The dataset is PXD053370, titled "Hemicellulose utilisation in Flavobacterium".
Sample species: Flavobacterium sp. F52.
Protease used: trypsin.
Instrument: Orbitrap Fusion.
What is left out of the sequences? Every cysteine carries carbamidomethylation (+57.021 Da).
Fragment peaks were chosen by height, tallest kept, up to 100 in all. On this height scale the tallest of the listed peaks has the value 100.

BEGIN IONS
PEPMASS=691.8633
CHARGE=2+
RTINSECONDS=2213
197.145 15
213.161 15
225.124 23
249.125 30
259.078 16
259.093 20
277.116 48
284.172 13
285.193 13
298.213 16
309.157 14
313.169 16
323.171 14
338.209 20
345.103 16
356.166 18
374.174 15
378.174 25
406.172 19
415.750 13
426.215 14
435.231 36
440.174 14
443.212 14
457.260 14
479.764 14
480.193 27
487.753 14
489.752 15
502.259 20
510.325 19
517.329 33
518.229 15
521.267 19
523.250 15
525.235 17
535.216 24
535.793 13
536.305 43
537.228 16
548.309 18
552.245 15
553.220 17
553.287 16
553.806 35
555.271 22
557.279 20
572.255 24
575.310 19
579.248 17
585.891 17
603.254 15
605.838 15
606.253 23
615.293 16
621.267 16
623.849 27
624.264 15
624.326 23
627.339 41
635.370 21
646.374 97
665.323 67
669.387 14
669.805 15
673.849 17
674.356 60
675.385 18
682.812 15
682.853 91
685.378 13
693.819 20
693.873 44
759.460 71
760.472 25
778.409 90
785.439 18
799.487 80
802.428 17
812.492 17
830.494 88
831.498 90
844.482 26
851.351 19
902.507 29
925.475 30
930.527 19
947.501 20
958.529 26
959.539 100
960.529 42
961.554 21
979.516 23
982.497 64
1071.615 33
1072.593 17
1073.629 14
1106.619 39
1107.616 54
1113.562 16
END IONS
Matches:
- EFFEAIEELKK (0.99)
PTMs: none | Chemical formula: C65H99N13O20 | Error: -0.6 ppm | Share of listed intensity explained: 32% | Cleavages seen: 7 of 10 | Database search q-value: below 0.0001 | Neutral mass: 1381.712 Da
Marked peaks: 249.125 (a2) | 277.116 (b2) | 406.172 (b3-H2O) | 415.750 (y7²⁺) | 443.212 (int EAIE) | 517.329 (y4) | 525.235 (a4) | 535.216 (b4-H2O) | 553.220 (b4) | 553.806 (y9²⁺) | 606.253 (b5-H2O) | 624.264 (b5) | 627.339 (y10²⁺) | 646.374 (y5) | 682.853 (precursor-H2O²⁺) | 759.460 (y6) | 812.492 (y7-H2O) | 830.494 (y7) | 831.498 (y7 13C) | 959.539 (y8)